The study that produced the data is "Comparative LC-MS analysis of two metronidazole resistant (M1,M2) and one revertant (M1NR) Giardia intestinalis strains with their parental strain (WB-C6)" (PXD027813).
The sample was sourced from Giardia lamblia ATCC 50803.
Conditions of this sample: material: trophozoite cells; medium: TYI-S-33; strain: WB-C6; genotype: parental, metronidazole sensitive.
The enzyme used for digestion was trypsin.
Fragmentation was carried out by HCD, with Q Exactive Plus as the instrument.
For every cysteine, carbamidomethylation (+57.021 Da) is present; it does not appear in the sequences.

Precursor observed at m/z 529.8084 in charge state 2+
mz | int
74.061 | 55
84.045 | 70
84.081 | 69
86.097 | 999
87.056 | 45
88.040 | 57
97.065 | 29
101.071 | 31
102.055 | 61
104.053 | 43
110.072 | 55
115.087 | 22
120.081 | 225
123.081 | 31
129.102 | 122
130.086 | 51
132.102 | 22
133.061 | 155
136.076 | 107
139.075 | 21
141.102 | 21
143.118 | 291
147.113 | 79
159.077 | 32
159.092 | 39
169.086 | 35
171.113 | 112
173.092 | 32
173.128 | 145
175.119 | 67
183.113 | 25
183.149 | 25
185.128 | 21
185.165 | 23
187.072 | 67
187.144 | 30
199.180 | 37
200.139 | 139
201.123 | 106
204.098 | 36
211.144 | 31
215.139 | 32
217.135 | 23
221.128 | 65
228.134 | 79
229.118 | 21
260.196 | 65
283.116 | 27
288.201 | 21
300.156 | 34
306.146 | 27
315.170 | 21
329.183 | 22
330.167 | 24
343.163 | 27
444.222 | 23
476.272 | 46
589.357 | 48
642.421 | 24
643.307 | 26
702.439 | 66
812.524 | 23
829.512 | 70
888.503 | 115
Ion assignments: y1 147.113 | y2 260.196 | y4 476.272 | y5 589.357 | y6 702.439 | y8 888.503 | b2 171.113 | b3 228.134 | y1-18 129.102 | y1-17 130.086 | a2 143.118 | a3 200.139 | internal GE-28 159.077 | internal GE 187.072 | internal IT-28 187.144 | internal DL-28 201.123 | internal IT 215.139 | internal DL 229.118 | internal LGE 300.156 | internal ITD 330.167 | T immonium 74.061 | E-18 immonium 84.045 | K-17 immonium 84.081 | L/I immonium 86.097 | D immonium 88.040 | E immonium 102.055
Call: GLGELITDLK
Confidence in the match: secure, 99%
Lower-ranked matches: none
Elemental formula: C47H83N11O16 | Mass error: +0.3 ppm | Bond coverage: 7 of 9 | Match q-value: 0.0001 | Source protein: Ankyrin repeat protein 3 (GL50803_006082, A8BR68) | Location: 1227-1236 | Organism: Giardia intestinalis | Observed mass: 1057.602 Da | Residues whose order the peaks leave open: G1-L2, T7-D8